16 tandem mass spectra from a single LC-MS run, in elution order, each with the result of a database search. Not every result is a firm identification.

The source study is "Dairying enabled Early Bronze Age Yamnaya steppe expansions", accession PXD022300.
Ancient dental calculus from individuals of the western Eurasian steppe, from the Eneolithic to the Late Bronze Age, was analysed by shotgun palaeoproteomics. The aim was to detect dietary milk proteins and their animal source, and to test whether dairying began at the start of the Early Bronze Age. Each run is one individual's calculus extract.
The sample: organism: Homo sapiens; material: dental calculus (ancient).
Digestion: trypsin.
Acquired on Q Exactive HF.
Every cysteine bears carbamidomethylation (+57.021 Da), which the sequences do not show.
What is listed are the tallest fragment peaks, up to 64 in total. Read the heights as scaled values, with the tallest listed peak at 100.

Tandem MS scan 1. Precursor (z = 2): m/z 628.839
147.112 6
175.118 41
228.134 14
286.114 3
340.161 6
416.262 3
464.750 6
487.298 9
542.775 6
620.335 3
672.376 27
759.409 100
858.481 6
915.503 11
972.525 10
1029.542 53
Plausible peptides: {"INGGGVSGQAGALR": "99%"}
Elemental formula: C51H89N19O18; Bonds covered: 9 of 13; Measured neutral mass: 1255.663 Da
Ion assignments:
* 175.118 = y_1
* 228.134 = b_2
* 286.114 = NGGG internal
* 416.262 = y_4
* 487.298 = y_5
* 672.376 = y_7
* 759.409 = y_8
* 858.481 = y_9
* 915.503 = y_10
* 972.525 = y_11
* 1029.542 = y_12

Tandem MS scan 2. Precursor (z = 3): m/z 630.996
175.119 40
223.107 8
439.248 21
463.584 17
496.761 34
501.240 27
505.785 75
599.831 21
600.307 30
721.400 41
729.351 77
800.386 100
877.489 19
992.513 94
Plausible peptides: {"RASGEVEAVDGVTGRYPK": "90%"}
Elemental formula: C80H131N25O28; Bonds covered: 7 of 17; Measured neutral mass: 1889.966 Da
Ion assignments:
* 439.248 = y_8++
* 496.761 = y_9++
* 501.240 = b_5
* 600.307 = b_6
* 721.400 = y_6
* 729.351 = b_7
* 800.386 = b_8
* 877.489 = y_8
* 992.513 = y_9

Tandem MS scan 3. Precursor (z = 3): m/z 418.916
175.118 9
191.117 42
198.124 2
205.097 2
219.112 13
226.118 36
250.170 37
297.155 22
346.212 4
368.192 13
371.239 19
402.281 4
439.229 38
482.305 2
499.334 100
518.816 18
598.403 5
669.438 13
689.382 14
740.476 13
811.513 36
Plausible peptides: {"FAPQAAAVPVRK": "99%"}
Elemental formula: C58H95N17O14; Bonds covered: 7 of 11; Measured neutral mass: 1253.726 Da
Ion assignments:
* 191.117 = a_2
* 198.124 = PQ-CO internal
* 219.112 = b_2
* 226.118 = PQ internal
* 250.170 = y_4++
* 297.155 = APQ internal
* 346.212 = y_10+++
* 368.192 = APQA internal
* 402.281 = y_3
* 439.229 = PQAAA internal
* 482.305 = y_4-NH3
* 499.334 = y_4
* 518.816 = y_10++
* 598.403 = y_5
* 669.438 = y_6
* 740.476 = y_7
* 811.513 = y_8

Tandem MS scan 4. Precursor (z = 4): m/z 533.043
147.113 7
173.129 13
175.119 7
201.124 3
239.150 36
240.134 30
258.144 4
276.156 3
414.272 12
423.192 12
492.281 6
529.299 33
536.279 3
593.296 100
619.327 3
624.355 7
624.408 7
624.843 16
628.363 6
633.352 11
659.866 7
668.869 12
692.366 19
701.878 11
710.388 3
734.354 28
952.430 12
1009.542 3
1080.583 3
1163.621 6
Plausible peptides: {"QKPGQSRLELAGATVGIM(ox)EK": "90%"}
Elemental formula: C90H157N27O30S; Bonds covered: 8 of 19; Measured neutral mass: 2128.143 Da
Ion assignments:
* 147.113 = y_1
* 173.129 = TV-CO internal
* 201.124 = TV internal
* 239.150 = b_2-H2O
* 240.134 = b_2-NH3
* 258.144 = y_2-H2O
* 276.156 = y_2
* 423.192 = y_3
* 529.299 = y_5-CH4SO
* 536.279 = y_4
* 593.296 = y_5
* 624.843 = b_12-NH3++
* 628.363 = y_6-CH4SO
* 633.352 = b_12++
* 659.866 = b_13-H2O++
* 668.869 = b_13++
* 692.366 = y_6
* 710.388 = b_14-H2O++

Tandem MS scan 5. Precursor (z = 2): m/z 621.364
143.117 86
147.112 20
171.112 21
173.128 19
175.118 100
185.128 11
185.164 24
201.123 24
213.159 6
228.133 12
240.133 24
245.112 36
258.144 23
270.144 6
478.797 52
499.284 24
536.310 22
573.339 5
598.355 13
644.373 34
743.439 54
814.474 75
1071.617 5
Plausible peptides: {"GIEKAVAAVVER": "95%"}
Elemental formula: C54H96N16O17; Bonds covered: 6 of 11; Measured neutral mass: 1240.713 Da
Ion assignments:
* 143.117 = a_2
* 171.112 = b_2
* 175.118 = y_1
* 240.133 = EK-H2O internal
* 258.144 = EK internal
* 499.284 = b_5
* 536.310 = y_10++
* 573.339 = y_5
* 598.355 = b_6
* 644.373 = y_6
* 743.439 = y_7
* 814.474 = y_8
* 1071.617 = y_10

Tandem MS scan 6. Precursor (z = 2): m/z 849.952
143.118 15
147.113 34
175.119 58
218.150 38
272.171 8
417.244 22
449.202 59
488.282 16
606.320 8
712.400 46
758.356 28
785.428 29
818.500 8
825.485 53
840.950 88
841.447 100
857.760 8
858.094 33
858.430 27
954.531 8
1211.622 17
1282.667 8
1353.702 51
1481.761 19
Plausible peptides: {"EREIAIIEQEAAQAK": "99%"}
Elemental formula: C72H123N21O26; Bonds covered: 9 of 14; Measured neutral mass: 1697.889 Da
Ion assignments:
* 147.113 = y_1
* 218.150 = y_2
* 417.244 = y_4
* 488.282 = y_5
* 606.320 = b_10++
* 712.400 = b_6
* 785.428 = y_14++
* 825.485 = b_7
* 840.950 = precursor-H2O++
* 841.447 = precursor-NH3++
* 954.531 = b_8
* 1211.622 = b_10
* 1282.667 = b_11
* 1353.702 = b_12
* 1481.761 = b_13

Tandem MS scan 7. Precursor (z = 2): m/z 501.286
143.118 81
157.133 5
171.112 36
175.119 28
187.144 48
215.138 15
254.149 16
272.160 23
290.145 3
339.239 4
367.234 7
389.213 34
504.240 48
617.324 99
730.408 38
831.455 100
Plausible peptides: {"AVTLLDVDR": "99%"}
Elemental formula: C43H76N12O15; Bonds covered: 7 of 8; Measured neutral mass: 1000.557 Da
Ion assignments:
* 143.118 = a_2
* 171.112 = b_2
* 175.119 = y_1
* 187.144 = TL-CO internal
* 215.138 = TL internal
* 254.149 = b_3-H2O
* 272.160 = b_3
* 290.145 = y_2
* 367.234 = b_4-H2O
* 389.213 = y_3
* 504.240 = y_4
* 617.324 = y_5
* 730.408 = y_6
* 831.455 = y_7

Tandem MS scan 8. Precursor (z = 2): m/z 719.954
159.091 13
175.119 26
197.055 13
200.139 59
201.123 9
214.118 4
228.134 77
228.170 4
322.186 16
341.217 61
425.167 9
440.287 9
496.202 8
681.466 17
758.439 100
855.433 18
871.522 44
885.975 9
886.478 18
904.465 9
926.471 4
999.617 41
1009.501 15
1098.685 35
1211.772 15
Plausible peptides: {"NIIVKIPATSVGVK": "90%"}
Elemental formula: C66H119N17O18; Bonds covered: 5 of 13; Measured neutral mass: 1437.893 Da
Ion assignments:
* 200.139 = a_2
* 228.134 = b_2
* 228.170 = y_2-H2O
* 341.217 = b_3
* 440.287 = b_4
* 681.466 = b_6
* 758.439 = y_8
* 871.522 = y_9
* 999.617 = y_10
* 1098.685 = y_11
* 1211.772 = y_12

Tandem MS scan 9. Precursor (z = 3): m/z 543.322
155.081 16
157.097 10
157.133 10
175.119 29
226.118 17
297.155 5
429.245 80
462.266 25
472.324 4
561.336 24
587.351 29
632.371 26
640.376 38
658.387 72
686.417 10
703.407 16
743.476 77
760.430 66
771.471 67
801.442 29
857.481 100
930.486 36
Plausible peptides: {"RTLLSSIPGAAVTSVR": "99%"}
Elemental formula: C70H126N22O22; Bonds covered: 8 of 15; Measured neutral mass: 1626.944 Da
Ion assignments:
* 155.081 = PG internal
* 175.119 = y_1
* 226.118 = PGA internal
* 297.155 = PGAA internal
* 429.245 = y_9++
* 462.266 = y_4
* 561.336 = y_5
* 632.371 = y_6
* 640.376 = b_6-H2O
* 658.387 = b_6
* 703.407 = y_7
* 743.476 = a_7
* 760.430 = y_8
* 771.471 = b_7
* 857.481 = y_9

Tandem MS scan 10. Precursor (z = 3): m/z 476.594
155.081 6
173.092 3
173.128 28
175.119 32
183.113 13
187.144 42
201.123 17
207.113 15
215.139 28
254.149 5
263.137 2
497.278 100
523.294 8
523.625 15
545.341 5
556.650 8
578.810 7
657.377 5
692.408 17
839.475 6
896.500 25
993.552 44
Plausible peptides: {"VTAYPGFFELKR": "99%"}
Elemental formula: C69H102N16O17; Bonds covered: 8 of 11; Measured neutral mass: 1426.760 Da
Ion assignments:
* 155.081 = PG internal
* 173.092 = TA internal
* 173.128 = a_2
* 175.119 = y_1
* 183.113 = b_2-H2O
* 201.123 = b_2
* 254.149 = b_3-H2O
* 497.278 = y_8++
* 545.341 = y_4
* 578.810 = y_9++
* 692.408 = y_5
* 839.475 = y_6
* 896.500 = y_7
* 993.552 = y_8

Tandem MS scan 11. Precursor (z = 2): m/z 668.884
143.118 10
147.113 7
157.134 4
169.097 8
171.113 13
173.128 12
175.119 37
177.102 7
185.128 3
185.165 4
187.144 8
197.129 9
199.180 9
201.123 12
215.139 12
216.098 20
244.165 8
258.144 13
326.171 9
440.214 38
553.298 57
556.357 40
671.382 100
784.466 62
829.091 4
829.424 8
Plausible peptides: {"(pyro)-QITNLIDGVRPK": "50%", "(pyro)-QITNIIDGVRPK": "50%"}
Measured neutral mass: 1335.753 Da
Ion assignments, taking the likeliest candidate:
* 147.113 = y_1
* 187.144 = IT-CO internal
* 197.129 = a_2
* 215.139 = IT internal
* 216.098 = TN internal
* 244.165 = y_2
* 326.171 = b_3
* 440.214 = b_4
* 553.298 = b_5
* 556.357 = y_5
* 671.382 = y_6
* 784.466 = y_7

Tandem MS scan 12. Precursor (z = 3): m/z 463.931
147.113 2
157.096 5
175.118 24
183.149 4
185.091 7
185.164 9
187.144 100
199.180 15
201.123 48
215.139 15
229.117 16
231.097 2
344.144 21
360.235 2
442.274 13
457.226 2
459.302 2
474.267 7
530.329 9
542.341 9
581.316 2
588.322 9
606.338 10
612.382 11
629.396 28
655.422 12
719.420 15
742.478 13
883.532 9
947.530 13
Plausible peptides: {"TLDIDIIM(ox)VGKR": "99%"}
Elemental formula: C60H108N16O19S; Bonds covered: 7 of 11; Measured neutral mass: 1388.771 Da
Ion assignments:
* 157.096 = VG internal
* 175.118 = y_1
* 187.144 = a_2
* 201.123 = LD-CO internal
* 215.139 = b_2
* 229.117 = LD internal
* 344.144 = DID internal
* 360.235 = y_3
* 442.274 = y_4-NH3
* 457.226 = LDID internal
* 459.302 = y_4
* 474.267 = y_8++
* 542.341 = y_5-CH4SO
* 588.322 = y_10++
* 606.338 = y_5
* 655.422 = y_6-CH4SO
* 719.420 = y_6
* 883.532 = y_8-CH4SO
* 947.530 = y_8

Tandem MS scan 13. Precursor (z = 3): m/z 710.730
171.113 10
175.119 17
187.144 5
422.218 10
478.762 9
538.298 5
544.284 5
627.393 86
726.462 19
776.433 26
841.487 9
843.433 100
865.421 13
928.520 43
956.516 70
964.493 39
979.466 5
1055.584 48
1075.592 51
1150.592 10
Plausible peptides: {"RTNTALADLVFSDVPGRVAK": "90%"}
Elemental formula: C93H156N28O29; Bonds covered: 8 of 19; Measured neutral mass: 2129.168 Da
Ion assignments:
* 171.113 = VA internal
* 422.218 = b_8++
* 478.762 = b_9++
* 538.298 = y_10++
* 544.284 = b_5
* 627.393 = y_6
* 726.462 = y_7
* 841.487 = y_8
* 843.433 = b_8
* 928.520 = y_9
* 956.516 = b_9
* 1055.584 = b_10
* 1075.592 = y_10

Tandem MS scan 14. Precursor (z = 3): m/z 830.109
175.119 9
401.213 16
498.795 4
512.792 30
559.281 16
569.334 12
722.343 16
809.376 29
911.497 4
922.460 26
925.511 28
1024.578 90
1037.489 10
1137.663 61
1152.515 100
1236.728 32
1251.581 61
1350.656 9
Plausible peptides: {"LLLQRGDEVIVVDDLSYGTPER selected as M+1": "90%"}
Elemental formula: C109H179N29O37; Bonds covered: 12 of 21; Measured neutral mass: 2487.305 Da (M+1 peak)
Ion assignments:
* 175.119 = y_1
* 401.213 = y_3
* 512.792 = b_9++
* 559.281 = y_5
* 569.334 = b_10++
* 722.343 = y_6
* 809.376 = y_7
* 922.460 = y_8
* 925.511 = b_8
* 1024.578 = b_9
* 1037.489 = y_9
* 1137.663 = b_10
* 1152.515 = y_10
* 1236.728 = b_11
* 1251.581 = y_11
* 1350.656 = y_12

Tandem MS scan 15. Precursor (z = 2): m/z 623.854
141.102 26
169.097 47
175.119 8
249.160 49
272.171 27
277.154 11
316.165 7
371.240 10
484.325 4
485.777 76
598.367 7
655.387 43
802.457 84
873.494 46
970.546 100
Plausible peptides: {"IYPAFGNLVPR": "99%"}
Elemental formula: C60H91N15O14; Bonds covered: 9 of 10; Measured neutral mass: 1245.693 Da
Ion assignments:
* 141.102 = PA-CO internal
* 169.097 = PA internal
* 175.119 = y_1
* 249.160 = a_2
* 272.171 = y_2
* 277.154 = b_2
* 316.165 = PAF internal
* 371.240 = y_3
* 484.325 = y_4
* 485.777 = y_9++
* 598.367 = y_5
* 655.387 = y_6
* 802.457 = y_7
* 873.494 = y_8
* 970.546 = y_9

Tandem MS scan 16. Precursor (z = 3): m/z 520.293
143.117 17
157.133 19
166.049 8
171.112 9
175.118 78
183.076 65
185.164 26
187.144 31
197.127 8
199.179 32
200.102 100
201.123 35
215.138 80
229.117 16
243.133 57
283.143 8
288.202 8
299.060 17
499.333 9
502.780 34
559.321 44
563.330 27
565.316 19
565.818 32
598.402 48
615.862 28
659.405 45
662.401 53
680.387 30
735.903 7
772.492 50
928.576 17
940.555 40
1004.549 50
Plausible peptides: {"AQELIDNIVM(ox)KLR": "99%"}
Elemental formula: C67H119N19O21S; Bonds covered: 8 of 12; Measured neutral mass: 1557.857 Da
Ion assignments:
* 175.118 = y_1
* 183.076 = b_2-NH3
* 200.102 = b_2
* 201.123 = ID-CO internal
* 215.138 = EL-CO internal
* 229.117 = ID internal
* 243.133 = EL internal
* 288.202 = y_2
* 499.333 = y_4-CH4SO
* 502.780 = y_8++
* 559.321 = y_9++
* 563.330 = y_4
* 598.402 = y_5-CH4SO
* 615.862 = y_10++
* 662.401 = y_5
* 680.387 = y_11++
* 735.903 = y_12-NH3++
* 940.555 = y_8-CH4SO
* 1004.549 = y_8